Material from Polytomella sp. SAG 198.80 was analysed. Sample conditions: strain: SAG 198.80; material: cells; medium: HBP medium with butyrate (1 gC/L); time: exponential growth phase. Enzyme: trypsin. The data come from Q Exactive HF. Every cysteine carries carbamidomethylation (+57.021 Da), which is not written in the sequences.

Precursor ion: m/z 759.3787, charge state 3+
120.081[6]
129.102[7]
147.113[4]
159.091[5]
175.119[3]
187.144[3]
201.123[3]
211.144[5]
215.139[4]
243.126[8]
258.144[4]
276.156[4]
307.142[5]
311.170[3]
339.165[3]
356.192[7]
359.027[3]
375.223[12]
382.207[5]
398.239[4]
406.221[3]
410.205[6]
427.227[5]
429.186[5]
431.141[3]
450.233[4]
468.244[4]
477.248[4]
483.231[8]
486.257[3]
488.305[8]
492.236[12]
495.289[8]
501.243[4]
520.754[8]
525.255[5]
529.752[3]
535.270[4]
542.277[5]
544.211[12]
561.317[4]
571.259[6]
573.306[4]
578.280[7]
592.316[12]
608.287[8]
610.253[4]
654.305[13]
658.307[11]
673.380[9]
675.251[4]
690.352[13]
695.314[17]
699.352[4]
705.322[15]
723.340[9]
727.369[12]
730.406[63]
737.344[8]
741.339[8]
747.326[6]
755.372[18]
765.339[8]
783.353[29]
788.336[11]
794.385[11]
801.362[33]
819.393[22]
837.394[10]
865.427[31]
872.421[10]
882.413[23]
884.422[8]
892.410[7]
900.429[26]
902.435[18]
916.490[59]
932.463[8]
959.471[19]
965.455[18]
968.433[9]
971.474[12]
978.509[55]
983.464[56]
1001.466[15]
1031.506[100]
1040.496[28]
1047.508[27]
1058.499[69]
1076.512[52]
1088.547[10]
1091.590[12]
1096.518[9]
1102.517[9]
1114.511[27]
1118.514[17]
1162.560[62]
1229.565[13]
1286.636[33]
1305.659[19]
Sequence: ELKDGEEVTLMDWGNAIVEK, near certain
Modifications: none | Chemical formula: C99H158N24O35S | Theoretical neutral mass: 2275.1042 Da | Matched intensity: 41% | Cleavages seen: 13 of 19 | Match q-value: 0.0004 | From protein: glutamate--tRNA ligase (A6XGW7) | Residues: 54-73
Annotated peaks: 129.10 = y_1-H2O, 147.11 = y_1, 159.09 = immonium W, 215.14 = a_2, 258.14 = y_2-H2O, 276.16 = y_2, 356.19 = internal-GNAI, 375.22 = y_3, 398.24 = internal-NAIV, 429.19 = internal-WGNA, 431.14 = internal-DGEE, 450.23 = y_8-NH3++, 468.24 = b_4-H2O, 486.26 = b_4, 488.31 = y_4, 492.24 = b_9-H2O++, 501.24 = b_9++, 654.31 = b_6-H2O, 673.38 = y_6, 730.41 = y_7, 765.34 = b_13-NH3++, 783.35 = b_7-H2O, 794.39 = y_14-NH3++, 801.36 = b_7, 882.41 = b_8-H2O, 900.43 = b_8, 916.49 = y_8, 983.46 = b_9-H2O, 1001.47 = b_9, 1031.51 = y_9, 1162.56 = y_10